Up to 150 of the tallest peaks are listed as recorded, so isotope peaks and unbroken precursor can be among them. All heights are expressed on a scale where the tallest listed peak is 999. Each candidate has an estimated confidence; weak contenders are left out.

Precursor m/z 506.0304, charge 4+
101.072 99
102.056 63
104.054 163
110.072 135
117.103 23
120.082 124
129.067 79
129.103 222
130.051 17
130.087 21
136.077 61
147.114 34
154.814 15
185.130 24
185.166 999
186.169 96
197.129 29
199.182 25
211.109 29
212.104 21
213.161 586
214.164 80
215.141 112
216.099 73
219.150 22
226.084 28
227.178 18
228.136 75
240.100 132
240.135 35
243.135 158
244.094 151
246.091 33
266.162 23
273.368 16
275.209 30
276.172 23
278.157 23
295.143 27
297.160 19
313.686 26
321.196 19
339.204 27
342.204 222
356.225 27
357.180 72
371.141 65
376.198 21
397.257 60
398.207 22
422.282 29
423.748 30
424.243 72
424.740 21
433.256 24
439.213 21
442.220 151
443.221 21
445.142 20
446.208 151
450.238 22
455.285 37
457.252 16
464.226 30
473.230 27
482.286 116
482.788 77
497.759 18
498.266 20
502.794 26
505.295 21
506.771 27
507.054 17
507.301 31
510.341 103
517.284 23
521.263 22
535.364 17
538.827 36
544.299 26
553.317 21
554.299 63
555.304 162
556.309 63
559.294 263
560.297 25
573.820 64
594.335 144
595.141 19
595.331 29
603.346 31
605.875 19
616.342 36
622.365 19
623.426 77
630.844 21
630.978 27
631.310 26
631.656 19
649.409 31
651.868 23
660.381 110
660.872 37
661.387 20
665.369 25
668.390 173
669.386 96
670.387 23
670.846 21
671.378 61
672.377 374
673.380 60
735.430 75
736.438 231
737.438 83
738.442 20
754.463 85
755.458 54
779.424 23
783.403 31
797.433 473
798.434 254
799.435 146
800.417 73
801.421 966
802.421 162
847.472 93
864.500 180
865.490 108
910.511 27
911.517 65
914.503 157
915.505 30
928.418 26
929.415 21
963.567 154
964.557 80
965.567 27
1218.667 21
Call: QKVQSMNEIVQSNLFKK (99%)
PTMs: none | Formula: C88H149N25O27S | Calculated mass: 2020.0775 Da | Precursor error: +7.4 ppm | Bonds covered: 11 of 16 | Species: Homo sapiens | Precursor neutral mass: 2020.092 Da | Order not fixed by the main ion series: Q1-M6
Fragment assignments: 101.072 [a1], 102.056 [imm(E)], 104.054 [imm(M)], 120.082 [imm(F)], 129.103 [y1-H2O], 130.087 [y1-NH3], 147.114 [y1], 240.135 [b2-NH3], 275.209 [y2], 339.204 [b3-NH3], 342.204 [int(EIV)], 357.180 [int(NEI)], 422.282 [y3], 423.748 [y7-H2O++], 424.243 [y7-NH3++], 424.740 [y7-NH3++ isotope], 446.208 [int(VQSM)], 464.226 [b8-H2O++], 473.230 [b8++], 482.286 [y8++], 482.788 [y8++ isotope], 521.263 [b9-NH3++], 535.364 [y4], 538.827 [y9++], 553.317 [b5-H2O], 554.299 [b5-NH3], 603.346 [y10++], 649.409 [y5], 651.868 [y11-NH3++], 660.381 [y11++], 736.438 [y6], 737.438 [y6 isotope], 738.442 [y6 2nd isotope], 800.417 [b14++], 847.472 [y7-NH3], 864.500 [y7], 928.418 [b8-NH3], 929.415 [b8-NH3 isotope], 963.567 [y8]

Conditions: The sample originates from Homo sapiens. The sample: extract: whole proteome; method: triplex SILAC (light/medium/heavy), basic reversed-phase fractionation, Q Exactive; silac mix: light DMSO, medium lenalidomide 1 uM, heavy lenalidomide 10 uM; fraction: 18. The protease used was trypsin. Precursors were fragmented using HCD.